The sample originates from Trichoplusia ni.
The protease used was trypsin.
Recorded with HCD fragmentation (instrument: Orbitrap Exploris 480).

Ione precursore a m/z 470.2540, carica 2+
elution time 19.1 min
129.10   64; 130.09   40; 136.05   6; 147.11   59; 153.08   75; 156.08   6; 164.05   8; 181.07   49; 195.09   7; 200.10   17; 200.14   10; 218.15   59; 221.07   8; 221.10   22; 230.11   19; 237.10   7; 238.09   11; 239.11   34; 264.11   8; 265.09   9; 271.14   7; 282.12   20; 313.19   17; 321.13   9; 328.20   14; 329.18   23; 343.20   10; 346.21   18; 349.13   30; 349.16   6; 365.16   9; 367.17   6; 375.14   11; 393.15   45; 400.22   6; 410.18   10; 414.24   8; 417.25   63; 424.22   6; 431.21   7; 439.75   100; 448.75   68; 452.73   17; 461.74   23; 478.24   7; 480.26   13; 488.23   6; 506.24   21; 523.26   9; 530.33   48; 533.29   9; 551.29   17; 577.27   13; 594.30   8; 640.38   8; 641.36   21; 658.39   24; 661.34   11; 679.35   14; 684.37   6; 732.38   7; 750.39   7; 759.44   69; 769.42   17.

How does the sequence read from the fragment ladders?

The precursor is at m/z 470.2540, its charge is 2+, and its neutral mass is 938.493 Da.

y series from the C-terminal end, starting value H2O + H+ (19.018):
y1 147.11: +128.09 = K
y2 218.15: +71.04 = A
y3 346.21: +128.06 = Q
y4 417.25: +71.04 = A
y5 530.33: +113.08 = L/I
y6 658.39: +128.06 = Q
y7 759.44: +101.05 = T
Taking the last y ion from MH+ leaves 180.06 = H with the terminal +43.01

b ions in order from the N-terminus, measured from a proton (1.007):
b1 181.07: +180.06 = H with the terminal +43.01
b2 282.12: +101.05 = T
b3 410.18: +128.06 = Q
b4 523.26: +113.08 = L/I
b5 594.30: +71.04 = A
From: last b ion; to: whole peptide (MH+ - H2O); difference: 327.19 = an open gap

The peptide assignment is [Carbamyl]-HTQIAQAK, for which the calculated mass is 938.493 Da. These steps cannot tell L from I.

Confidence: 90%
Peak annotations:
* 153.08 = a1+
* 759.44 = y7+
* 129.10 = y1-H2O+
* 417.25 = y4+
* 218.15 = y2+
* 147.11 = y1+
* 181.07 = b1+
* 530.33 = y5+
* 393.15 = b3-NH3+
* 130.09 = y1-NH3+
* 658.39 = y6+
* 461.74 = parent-NH3++
* 329.18 = y3-NH3+
* 506.24 = b4-NH3+
* 641.36 = y6-NH3+
* 282.12 = b2+
* 230.11 = int TQ
* 346.21 = y3+
* 313.19 = int QIA
* 200.10 = int AQ
* 328.20 = y3-H2O+
* 577.27 = b5-NH3+
* 410.18 = b3+
* 200.14 = y2-H2O+
* 343.20 = int TQI
* 523.26 = b4+
* 594.30 = b5+
* 264.11 = b2-H2O+
* 414.24 = int TQIA
* 271.14 = int AQA
* 400.22 = y4-NH3+